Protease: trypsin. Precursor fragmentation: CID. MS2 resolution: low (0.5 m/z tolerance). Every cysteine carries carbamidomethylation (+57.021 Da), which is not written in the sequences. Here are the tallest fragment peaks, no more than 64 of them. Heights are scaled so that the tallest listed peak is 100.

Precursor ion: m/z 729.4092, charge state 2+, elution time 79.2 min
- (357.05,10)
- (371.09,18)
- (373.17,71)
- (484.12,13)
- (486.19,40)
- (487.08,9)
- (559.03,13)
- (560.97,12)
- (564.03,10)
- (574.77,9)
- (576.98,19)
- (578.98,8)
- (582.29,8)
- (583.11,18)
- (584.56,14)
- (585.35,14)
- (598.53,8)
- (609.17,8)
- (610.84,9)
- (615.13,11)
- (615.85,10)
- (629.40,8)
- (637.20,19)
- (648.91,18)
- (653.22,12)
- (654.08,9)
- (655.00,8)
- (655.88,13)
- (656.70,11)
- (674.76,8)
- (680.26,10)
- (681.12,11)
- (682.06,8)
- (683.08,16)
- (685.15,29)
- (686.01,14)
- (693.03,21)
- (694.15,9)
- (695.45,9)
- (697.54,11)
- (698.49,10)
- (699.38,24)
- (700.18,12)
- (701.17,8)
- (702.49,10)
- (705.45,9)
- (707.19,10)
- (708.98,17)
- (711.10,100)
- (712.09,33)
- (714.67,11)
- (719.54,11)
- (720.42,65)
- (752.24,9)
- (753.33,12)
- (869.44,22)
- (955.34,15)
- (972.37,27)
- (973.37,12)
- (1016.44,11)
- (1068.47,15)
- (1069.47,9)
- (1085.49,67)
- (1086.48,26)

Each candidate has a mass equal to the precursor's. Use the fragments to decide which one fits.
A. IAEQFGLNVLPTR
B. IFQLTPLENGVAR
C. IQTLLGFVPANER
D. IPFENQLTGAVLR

It's A: IAEQFGLNVLPTR.

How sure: firm, 99%
Ion assignments: [(373.17, "y3"), (486.19, "y4"), (487.08, "y4 13C"), (585.35, "y5"), (629.40, "b6-NH3"), (699.38, "y6"), (720.42, "prec-H2O²⁺"), (869.44, "y8"), (972.37, "b9"), (973.37, "b9 13C"), (1016.44, "y9"), (1068.47, "b10-NH3"), (1069.47, "b10-NH3 13C"), (1085.49, "b10"), (1086.48, "b10 13C")]